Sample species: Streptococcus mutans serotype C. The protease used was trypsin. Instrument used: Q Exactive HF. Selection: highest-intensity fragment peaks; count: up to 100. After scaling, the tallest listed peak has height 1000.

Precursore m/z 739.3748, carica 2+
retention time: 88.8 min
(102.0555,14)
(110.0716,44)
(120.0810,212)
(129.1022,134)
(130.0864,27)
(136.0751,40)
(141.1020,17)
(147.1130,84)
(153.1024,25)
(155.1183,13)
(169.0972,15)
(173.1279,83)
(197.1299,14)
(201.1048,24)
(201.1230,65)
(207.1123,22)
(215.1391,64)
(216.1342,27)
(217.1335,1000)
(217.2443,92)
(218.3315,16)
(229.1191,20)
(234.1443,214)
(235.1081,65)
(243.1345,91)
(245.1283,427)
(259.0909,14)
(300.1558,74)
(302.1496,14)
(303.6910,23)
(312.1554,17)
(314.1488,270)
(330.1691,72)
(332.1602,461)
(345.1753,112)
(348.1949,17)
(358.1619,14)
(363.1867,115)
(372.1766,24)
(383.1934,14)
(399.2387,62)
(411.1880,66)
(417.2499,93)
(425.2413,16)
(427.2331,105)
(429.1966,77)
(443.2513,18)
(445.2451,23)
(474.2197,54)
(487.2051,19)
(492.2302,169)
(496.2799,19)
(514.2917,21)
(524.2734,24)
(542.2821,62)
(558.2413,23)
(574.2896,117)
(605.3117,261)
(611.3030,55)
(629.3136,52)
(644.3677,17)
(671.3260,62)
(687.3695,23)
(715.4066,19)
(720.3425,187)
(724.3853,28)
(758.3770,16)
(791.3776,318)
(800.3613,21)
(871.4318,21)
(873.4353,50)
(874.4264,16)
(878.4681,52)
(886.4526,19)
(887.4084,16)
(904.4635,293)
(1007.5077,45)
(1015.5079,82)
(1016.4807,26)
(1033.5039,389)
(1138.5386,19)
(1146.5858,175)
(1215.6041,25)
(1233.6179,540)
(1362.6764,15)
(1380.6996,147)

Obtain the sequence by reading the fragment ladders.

The neutral mass of the precursor (m/z 739.3748, 2+) is 1476.735 Da.

Series: y; read from: C-terminus; start: water plus a proton (19.018):
y1 147.1130: +128.0952 = K
y2 234.1443: +87.0313 = S
y3 363.1867: +129.0424 = E
y4 492.2302: +129.0435 = E
y5 605.3117: +113.0815 = L/I
y6 720.3425: +115.0308 = D
y7 791.3776: +71.0351 = A
y8 904.4635: +113.0859 = L/I
y9 1033.5039: +129.0404 = E
y10 1146.5858: +113.0819 = L/I
y11 1233.6179: +87.0321 = S
y12 1380.6996: +147.0817 = F
Final y -> MH+: 97.04 = P

From a start of one proton (1.007), the b ions read from the N-terminal end:
b2 245.1283: +244.1210 = possibly F + P, or L/I + M
b3 332.1602: +87.0319 = S
b4 445.2451: +113.0849 = L/I
b5 574.2896: +129.0445 = E
b6 687.3695: +113.0799 = L/I
b ion 873.4353: +186.0658 = possibly W, or A + D, or E + G

The assignment is PFSIELADLEESK, and calculation gives its mass as 1476.735 Da. Telling L from I takes more than these masses.

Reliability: near certain, 99%
Assigned peaks:
- y1, 147.1130
- y2, 234.1443
- y3, 363.1867
- y4, 492.2302
- y5, 605.3117
- y6, 720.3425
- y7, 791.3776
- y8, 904.4635
- y9, 1033.5039
- y10, 1146.5858
- y11, 1233.6179
- y12, 1380.6996
- b2, 245.1283
- b3, 332.1602
- b4, 445.2451
- b5, 574.2896
- b6, 687.3695
- b8, 873.4353
- y1-H2O, 129.1022
- y1-NH3, 130.0864
- y2-H2O, 216.1342
- y3-H2O, 345.1753
- y4-H2O, 474.2197
- y8-H2O, 886.4526
- y9-NH3, 1016.4807
- y11-H2O, 1215.6041
- y12-H2O, 1362.6764
- b3-H2O, 314.1488
- b4-H2O, 427.2331
- a2, 217.1335
- a4, 417.2499
- internal SI-CO, 173.1279
- internal SI, 201.1230
- internal FS-CO, 207.1123
- internal IE-CO, 215.1391
- internal DL, 229.1191
- internal FS, 235.1081
- internal IE, 243.1345
- internal EE, 259.0909
- internal LAD, 300.1558
- internal DLE, 358.1619
- internal LEE, 372.1766
- internal ELAD, 429.1966
- internal SIEL, 443.2513
- internal DLEE, 487.2051
- E immonium, 102.0555
- F immonium, 120.0810